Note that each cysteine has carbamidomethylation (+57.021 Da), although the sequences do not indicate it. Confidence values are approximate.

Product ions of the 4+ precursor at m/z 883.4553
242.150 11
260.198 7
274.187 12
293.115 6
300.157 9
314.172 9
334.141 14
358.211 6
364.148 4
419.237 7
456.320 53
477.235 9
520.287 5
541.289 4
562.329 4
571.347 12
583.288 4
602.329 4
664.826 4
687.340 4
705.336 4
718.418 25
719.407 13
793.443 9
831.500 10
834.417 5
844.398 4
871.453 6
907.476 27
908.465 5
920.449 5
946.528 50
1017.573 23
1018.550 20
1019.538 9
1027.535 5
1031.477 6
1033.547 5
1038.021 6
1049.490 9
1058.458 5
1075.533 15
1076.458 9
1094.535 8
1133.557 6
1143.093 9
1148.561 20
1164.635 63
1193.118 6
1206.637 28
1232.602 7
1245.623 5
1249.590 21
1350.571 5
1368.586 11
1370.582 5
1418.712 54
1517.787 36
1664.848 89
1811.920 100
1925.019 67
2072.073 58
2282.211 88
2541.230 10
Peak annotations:
274.187  y2 +VR
793.443  y6
908.465  y7 +D
1206.637  y10 +ALN
1418.712  y12 +PD
1517.787  y13 +V
1664.848  y14 +F
1811.920  y15 +F
1925.019  y16 +L
2072.073  y17 +F
2282.211  y19 +PL
314.172  b3 +LAE
477.235  b4 +Y
705.336  b6 +LD
1049.490  b9 +ESQ
1148.561  b10 +V
1249.590  b11 +T
1027.535  y17-H2O++
687.340  b6-H2O
1031.477  b9-H2O
293.115  internal EY
300.157  internal DAL
358.211  internal PLF
364.148  internal AEY
Match: LAEYLDESQVTPLFLFFVPDALNDRHPEVR
Match probability: 99%
PTMs: none
Precursor error: +1.1 ppm
Matched intensity: 57%
Protein's organism: Danio rerio
Order not fixed by the main ion series: L1-E3, L5-D6, E7-Q9, P12-L13, P19-D20, A21-N23, R25-E28, V29-R30

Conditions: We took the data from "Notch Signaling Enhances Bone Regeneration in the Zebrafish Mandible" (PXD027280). The sample originates from Danio rerio. Sample details: material: regenerating mandible tissue. The peptides result from digestion with trypsin. Spectra were acquired on Q Exactive HF. Processing: isotope clusters collapsed and converted to charge 1; other peaks left as measured.